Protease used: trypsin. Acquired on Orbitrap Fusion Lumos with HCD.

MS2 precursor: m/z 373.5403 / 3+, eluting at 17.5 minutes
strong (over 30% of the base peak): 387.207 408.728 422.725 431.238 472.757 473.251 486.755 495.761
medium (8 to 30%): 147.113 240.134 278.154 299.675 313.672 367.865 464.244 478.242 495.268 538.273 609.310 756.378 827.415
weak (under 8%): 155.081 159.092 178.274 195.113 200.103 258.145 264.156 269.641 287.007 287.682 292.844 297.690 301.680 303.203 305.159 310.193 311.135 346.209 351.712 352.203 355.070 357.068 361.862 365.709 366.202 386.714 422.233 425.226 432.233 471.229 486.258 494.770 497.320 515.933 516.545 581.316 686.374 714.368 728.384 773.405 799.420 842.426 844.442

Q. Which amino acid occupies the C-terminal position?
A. K (lysine).

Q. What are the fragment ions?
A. 147.113 is y1; 200.103 is b3(2+); 258.145 is y2-17; 269.641 is b4-17(2+); 278.154 is b4(2+); 292.844 is y7(3+); 305.159 is b5-17(2+); 313.672 is b5(2+); 346.209 is y3; 367.865 is prec-17(3+); 387.207 is b6(2+); 422.725 is b7(2+); 478.242 is b8-17(2+); 486.755 is b8(2+); 494.770 is y8-17(2+); 538.273 is b4-17; 609.310 is b5-17; 756.378 is b6-17; 773.405 is b6; 827.415 is b7-17; 844.442 is b7

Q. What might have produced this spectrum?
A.
  (ac)-AERRAFAQK: confident